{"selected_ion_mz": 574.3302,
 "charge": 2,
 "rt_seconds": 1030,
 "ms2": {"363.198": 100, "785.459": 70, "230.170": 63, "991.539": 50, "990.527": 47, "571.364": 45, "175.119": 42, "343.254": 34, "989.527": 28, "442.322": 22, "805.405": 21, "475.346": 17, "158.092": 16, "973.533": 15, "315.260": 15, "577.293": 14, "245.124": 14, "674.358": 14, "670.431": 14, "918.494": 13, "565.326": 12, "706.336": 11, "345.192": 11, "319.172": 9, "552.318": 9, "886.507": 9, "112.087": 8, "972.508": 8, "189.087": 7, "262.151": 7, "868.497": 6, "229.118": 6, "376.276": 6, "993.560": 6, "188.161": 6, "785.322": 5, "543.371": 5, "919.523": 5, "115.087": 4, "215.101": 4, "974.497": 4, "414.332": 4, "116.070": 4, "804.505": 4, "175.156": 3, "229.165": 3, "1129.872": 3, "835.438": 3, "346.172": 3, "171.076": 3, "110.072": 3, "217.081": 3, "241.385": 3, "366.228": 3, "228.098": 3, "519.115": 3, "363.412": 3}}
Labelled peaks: 175.119 (y1+) | 262.151 (y2+) | 363.198 (y3+) | 577.293 (y5+) | 706.336 (y6+) | 805.405 (y7+) | 343.254 (b1+) | 442.322 (b2+) | 571.364 (b3+) | 670.431 (b4+) | 785.459 (b5+) | 886.507 (b6+) | 973.533 (b7+) | 158.092 (y1-NH3+) | 245.124 (y2-NH3+) | 346.172 (y3-NH3+) | 868.497 (b6-H2O+) | 315.260 (a1+) | 543.371 (a3+) | 565.326 (p-H2O++) | 171.076 (internal-TS-H2O) | 189.087 (internal-TS) | 215.101 (internal-VD) | 217.081 (internal-DT) | 229.118 (internal-VE) | 112.087 (imm(R-NH3)) | 230.170 (cleaved tag)
Best hit: [+229.1629]-LVEVDTSR - high
Share of listed intensity explained: 67%
Bond coverage: 7 of 7
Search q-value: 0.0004
Source protein: Lamin-B2 (LMNB2, P14732)
Organism: Gallus gallus
Order not fixed by the main ion series: none

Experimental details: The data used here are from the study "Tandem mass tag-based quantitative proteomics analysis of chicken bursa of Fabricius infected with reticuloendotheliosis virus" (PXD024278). Material from Gallus gallus was analysed. The study examines how reticuloendotheliosis virus infection changes the proteome of the chicken bursa of Fabricius over time. Uninfected control chickens were compared with chickens 7, 14, 21 and 28 days after intraperitoneal infection, three chickens per group, using TMT labelling with all groups pooled in each multiplexed set. Recorded for this sample: strain: specific-pathogen-free chicken; material: bursa of Fabricius; fraction: 5. The enzyme used for digestion was trypsin. Which instrument and fragmentation? Q Exactive Plus and HCD.